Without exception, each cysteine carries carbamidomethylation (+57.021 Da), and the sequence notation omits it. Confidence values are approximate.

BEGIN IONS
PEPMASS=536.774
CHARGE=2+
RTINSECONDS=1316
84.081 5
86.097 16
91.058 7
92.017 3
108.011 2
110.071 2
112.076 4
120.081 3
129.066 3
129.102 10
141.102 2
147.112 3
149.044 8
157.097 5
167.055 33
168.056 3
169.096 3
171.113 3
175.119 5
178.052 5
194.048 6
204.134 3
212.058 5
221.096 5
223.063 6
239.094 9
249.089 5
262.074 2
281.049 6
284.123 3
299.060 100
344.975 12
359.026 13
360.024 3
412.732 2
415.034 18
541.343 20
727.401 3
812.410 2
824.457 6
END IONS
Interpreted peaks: y1+ 175.119; a2+ 221.096; b2+ 249.089; y8++ 412.732; y5+ 541.343; y7+ 727.401; y8+ 824.457
Possible peptides: {"M(ox)TPADPAVVR": 0.90}
Mods: oxidation on M1; Calculated mass: 1071.5383 Da; Backbone bonds with an ion: 4 of 9; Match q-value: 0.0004; Species: Nitrospira moscoviensis; Measured neutral mass: 1071.533 Da; Residues the ladder does not order: M1-T2, A4-D5, P6-V9

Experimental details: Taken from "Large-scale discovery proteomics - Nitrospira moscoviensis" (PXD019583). Biological source: Nitrospira moscoviensis. Conditions of this sample: run type: fraction series; strain: M-1; genome: NZ_CP011801.1; material: cells; medium: NOB mineral salts medium with nitrite; setting: membrane bioreactor, steady state; extract: soluble protein fraction, high pH reversed-phase fractionated; fraction: high pH fraction 3. For digestion, trypsin was used. These spectra were measured on Q Exactive.